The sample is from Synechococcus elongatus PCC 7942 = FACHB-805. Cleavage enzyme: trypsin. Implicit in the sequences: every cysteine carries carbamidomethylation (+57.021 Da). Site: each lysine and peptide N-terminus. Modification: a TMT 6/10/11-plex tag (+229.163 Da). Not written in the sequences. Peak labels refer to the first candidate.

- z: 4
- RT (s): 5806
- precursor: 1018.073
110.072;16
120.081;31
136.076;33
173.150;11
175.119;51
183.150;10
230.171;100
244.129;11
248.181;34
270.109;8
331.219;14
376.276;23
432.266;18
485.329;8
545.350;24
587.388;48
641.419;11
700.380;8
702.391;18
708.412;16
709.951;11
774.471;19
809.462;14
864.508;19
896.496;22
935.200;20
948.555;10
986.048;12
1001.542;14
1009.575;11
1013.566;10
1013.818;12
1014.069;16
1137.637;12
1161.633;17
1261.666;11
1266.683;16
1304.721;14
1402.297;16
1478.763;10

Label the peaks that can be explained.
175.119: y1; 587.388: y5; 948.555: y8; 709.951: y10^2; 774.471: y11^2; 864.508: y18^3; 1402.297: y20^2; 935.200: y20^3; 331.219: b1; 432.266: b2; 545.350: b3; 708.412: b4; 809.462: b5; 896.496: b6; 1009.575: b7; 1137.637: b8; 1266.683: b9; 1478.763: b11; 1261.666: b18^2; 1161.633: b24^3; 1013.566: parent-H2O^4; 1013.818: parent-NH3^4; 120.081: F immonium; 136.076: Y immonium; 230.171: cleaved tag; 1014.069: parent-NH3^4 isotope

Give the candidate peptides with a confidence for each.
TTIYTSLQEPDKSLLEEDELKFVDIVISR
Confidence: firm, 99%

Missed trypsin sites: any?
Missed sites: 2, after K12 and K21.

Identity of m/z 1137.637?
The peak at m/z 1137.637 is b8: the first 8 residues (TTIYTSLQ), charge 1+.

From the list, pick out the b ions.
b1, b2, b3, b4, b5, b6, b7, b8, b9, b11, b18 and b24.